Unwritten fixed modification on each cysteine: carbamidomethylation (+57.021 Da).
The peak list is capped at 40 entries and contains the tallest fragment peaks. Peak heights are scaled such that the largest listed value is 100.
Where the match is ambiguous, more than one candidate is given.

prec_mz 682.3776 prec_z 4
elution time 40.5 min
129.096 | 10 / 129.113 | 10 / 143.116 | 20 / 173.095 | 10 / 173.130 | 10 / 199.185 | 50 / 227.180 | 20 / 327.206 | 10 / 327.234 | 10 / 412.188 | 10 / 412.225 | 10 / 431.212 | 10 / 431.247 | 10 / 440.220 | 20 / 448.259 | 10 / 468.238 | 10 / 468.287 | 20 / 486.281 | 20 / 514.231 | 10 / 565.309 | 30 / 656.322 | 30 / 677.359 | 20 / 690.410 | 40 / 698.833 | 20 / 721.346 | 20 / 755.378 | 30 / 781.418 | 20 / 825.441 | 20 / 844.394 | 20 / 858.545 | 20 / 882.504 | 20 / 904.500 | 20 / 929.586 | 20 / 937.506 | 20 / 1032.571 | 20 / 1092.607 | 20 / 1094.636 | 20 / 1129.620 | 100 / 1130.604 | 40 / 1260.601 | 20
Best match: LLPETTQVVLLSATMPQDVLEVTTK (90%)
Molecular formula: C121H208N28O40S
Monoisotopic mass: 2725.4823 Da
Explained intensity: 42%
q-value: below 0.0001
Neutral mass: 2725.481 Da
Peak identities:
  690.410 y6
  904.500 y8
  1032.571 y9
  1129.620 y10
  565.309 y10²⁺
  227.180 b2
  882.504 b8
  1094.636 b10
  431.247 y4-NH3
  199.185 a2
  327.206 int(QVV)
  440.220 int(PQDV)

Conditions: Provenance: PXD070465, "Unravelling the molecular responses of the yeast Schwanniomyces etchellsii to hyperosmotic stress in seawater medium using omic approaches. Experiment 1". Experimental condition: organism: Schwanniomyces etchellsii; strain: CECT 11406; material: yeast cells. Digested with trypsin. MS used: TripleTOF 6600+.